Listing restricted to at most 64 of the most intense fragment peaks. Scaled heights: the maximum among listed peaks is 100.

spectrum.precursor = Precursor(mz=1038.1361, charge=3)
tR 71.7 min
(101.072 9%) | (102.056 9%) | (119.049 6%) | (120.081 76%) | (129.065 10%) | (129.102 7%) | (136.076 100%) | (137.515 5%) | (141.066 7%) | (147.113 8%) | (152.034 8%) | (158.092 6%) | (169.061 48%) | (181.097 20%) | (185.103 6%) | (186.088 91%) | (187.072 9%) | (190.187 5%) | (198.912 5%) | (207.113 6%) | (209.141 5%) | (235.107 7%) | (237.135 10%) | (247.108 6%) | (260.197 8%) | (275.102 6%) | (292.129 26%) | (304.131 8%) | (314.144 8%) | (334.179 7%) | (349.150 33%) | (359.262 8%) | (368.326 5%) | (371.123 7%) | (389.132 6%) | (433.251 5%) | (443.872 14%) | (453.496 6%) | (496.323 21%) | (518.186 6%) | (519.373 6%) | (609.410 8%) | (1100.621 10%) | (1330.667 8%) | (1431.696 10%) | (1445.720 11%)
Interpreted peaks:
y1: 147.113
y2: 260.197
y3: 359.262
y4: 496.323
y5: 609.410
y9: 1100.621
y12: 1445.720
b2: 186.088
b3: 349.150
y1-18: 129.102
b2-17: 169.061
a2: 158.092
internal GE: 187.072
internal SF-28: 207.113
internal HV-28: 209.141
internal SF: 235.107
internal HV: 237.135
internal QY: 292.129
internal DGES: 389.132
imm Q: 101.072
imm E: 102.056
imm F: 120.081
imm Y: 136.076
Possible sequences:
  GQYQYDDGESFVFMDTESFEQIHVLK 90%
PTMs: none | Chemical formula: C140H198N32O47S | Monoisotopic mass: 3111.3808 Da | Share of listed intensity explained: 75% | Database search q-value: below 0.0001 | Protein match: Elongation factor P (efp, A0A0B7GVF3) | Position in protein: 70-95 | Order taken from the database: G1-Q2, Q4-M14, D15-E17, S18-Q21

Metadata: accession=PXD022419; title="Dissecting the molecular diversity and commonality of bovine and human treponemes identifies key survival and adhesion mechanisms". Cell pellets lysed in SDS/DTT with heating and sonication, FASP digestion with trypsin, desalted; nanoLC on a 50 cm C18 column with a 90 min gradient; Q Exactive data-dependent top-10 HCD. Sample conditions: material: cell pellet. Enzymatic digestion was performed using trypsin. MS used: Q Exactive.